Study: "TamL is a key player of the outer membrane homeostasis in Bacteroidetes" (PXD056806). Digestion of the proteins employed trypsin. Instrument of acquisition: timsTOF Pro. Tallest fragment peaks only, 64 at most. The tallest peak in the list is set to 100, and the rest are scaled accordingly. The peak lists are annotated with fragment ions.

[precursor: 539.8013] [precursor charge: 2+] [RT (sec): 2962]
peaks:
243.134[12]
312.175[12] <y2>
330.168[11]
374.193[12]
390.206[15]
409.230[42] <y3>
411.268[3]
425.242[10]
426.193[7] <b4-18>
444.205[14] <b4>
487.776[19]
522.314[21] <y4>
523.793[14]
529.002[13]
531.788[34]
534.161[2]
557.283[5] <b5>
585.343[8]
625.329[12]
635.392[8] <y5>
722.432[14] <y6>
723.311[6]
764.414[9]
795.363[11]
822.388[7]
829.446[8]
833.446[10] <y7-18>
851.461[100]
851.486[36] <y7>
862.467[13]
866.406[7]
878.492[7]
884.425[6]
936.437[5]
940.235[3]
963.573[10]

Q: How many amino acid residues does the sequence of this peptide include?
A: 9 residues in total.

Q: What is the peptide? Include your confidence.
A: NIESLIPHR
Est. probability: 99%

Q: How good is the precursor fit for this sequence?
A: Taking 539.8038 as the calculated m/z, the error equals -4.7 ppm.